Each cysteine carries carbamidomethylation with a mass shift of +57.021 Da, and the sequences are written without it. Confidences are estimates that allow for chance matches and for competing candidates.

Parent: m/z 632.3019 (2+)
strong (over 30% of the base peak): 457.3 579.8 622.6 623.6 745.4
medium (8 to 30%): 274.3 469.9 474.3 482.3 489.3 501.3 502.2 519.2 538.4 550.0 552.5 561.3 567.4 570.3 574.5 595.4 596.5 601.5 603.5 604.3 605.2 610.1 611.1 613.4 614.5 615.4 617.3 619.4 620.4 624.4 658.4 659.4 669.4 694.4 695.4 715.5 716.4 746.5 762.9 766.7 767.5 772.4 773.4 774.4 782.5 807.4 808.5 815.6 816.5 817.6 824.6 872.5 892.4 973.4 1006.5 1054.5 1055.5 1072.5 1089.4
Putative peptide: AADNFDENLVR (99%)
Mods: none | Elemental formula: C53H82N16O20 | Share of listed intensity explained: 28% | Cleavages seen: 7 of 10
Assigned peaks: y2 274.3; y4 501.3; y6 745.4; y7 892.4; y8 1006.5; y9^2+ 561.3; b5 519.2; b10 1089.4; b9-NH3 973.4; b10-NH3 1072.5; prec-H2O^2+ 623.6; y6 isotope 746.5

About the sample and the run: The sample under study is from Magallana gigas. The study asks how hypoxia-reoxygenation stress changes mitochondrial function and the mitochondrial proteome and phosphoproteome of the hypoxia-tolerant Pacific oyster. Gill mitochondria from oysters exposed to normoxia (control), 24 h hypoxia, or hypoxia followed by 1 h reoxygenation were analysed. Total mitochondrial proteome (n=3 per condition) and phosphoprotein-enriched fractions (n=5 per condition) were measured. Experimental condition: material: gill mitochondria; extract: phosphoprotein-enriched mitochondrial proteins. Cleaved with trypsin. MS2 resolution: low (0.5 m/z tolerance).